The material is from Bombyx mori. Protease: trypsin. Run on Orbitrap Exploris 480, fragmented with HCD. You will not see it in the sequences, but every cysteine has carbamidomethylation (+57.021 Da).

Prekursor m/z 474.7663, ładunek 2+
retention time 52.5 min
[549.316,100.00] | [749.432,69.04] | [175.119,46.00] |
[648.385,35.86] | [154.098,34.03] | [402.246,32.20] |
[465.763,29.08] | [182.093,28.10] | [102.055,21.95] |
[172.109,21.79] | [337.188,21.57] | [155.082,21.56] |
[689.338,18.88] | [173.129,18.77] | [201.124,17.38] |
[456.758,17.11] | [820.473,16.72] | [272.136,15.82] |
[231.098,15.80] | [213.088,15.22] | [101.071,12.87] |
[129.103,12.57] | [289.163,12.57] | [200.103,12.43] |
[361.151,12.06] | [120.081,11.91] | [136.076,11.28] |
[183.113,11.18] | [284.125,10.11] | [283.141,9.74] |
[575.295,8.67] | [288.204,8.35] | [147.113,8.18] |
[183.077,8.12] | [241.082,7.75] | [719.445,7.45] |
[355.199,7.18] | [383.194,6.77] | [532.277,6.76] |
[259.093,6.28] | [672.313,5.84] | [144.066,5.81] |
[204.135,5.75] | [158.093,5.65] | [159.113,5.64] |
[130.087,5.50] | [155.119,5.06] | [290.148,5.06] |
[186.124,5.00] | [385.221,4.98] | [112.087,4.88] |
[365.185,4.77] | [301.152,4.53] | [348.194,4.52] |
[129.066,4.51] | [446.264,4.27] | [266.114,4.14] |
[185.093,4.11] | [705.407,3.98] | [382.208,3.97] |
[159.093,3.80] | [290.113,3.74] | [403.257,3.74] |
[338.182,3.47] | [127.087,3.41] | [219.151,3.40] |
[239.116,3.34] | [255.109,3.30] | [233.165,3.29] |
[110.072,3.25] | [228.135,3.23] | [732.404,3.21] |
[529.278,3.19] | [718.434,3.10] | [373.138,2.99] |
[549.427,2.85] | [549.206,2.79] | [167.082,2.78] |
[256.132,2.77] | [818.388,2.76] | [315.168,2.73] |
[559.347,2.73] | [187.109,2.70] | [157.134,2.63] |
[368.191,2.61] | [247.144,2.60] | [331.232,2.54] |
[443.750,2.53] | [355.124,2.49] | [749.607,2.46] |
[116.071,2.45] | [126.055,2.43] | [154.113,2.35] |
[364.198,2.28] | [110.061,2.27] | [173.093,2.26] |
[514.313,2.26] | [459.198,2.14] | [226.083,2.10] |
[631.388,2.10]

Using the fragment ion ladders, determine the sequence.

Precursor at m/z 474.7663 and 2+, hence neutral mass 947.518 Da.

For the y series, read from the C-terminus and start from water plus a proton (19.018):
y1 175.119: +156.101 = R
y2 289.163: +114.044 = N
y3 402.246: +113.083 = L/I
y4 549.316: +147.070 = F
y5 648.385: +99.069 = V
y6 749.432: +101.047 = T
y7 820.473: +71.041 = A
MH+ - last y ion: 128.05 = Q

Stepping through the b ions from the N-terminus, beginning from a proton (1.007):
b2 200.103: +199.096 = a gap that may be A + Q (this step gives no order)
b3 301.152: +101.049 = T

The peptide QATVFLNR is the match, with a theoretical mass of 947.519 Da. The steps do not tell L from I, so the letters chosen there are not shown by the ladders.

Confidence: 99%
Ion assignments: y_1+ 175.119 | y_2+ 289.163 | y_3+ 402.246 | y_4+ 549.316 | y_5+ 648.385 | y_6+ 749.432 | y_7+ 820.473 | b_2+ 200.103 | b_3+ 301.152 | y_1-NH3+ 158.093 | y_2-NH3+ 272.136 | y_3-NH3+ 385.221 | y_6-NH3+ 732.404 | b_2-H2O+ 182.093 | b_2-NH3+ 183.077 | b_3-H2O+ 283.141 | b_3-NH3+ 284.125 | b_4-H2O+ 382.208 | b_4-NH3+ 383.194 | b_5-H2O+ 529.278 | a_1+ 101.071 | a_2+ 172.109 | parent-H2O++ 465.763 | int. AT-H2O 155.082 | int. AT 173.093 | int. TV-CO 173.129 | int. TV-H2O 183.113 | int. TV 201.124 | int. VF-CO 219.151 | int. LN 228.135 | int. VF 247.144 | int. TVF 348.194 | immonium R-NH3 112.087 | immonium F 120.081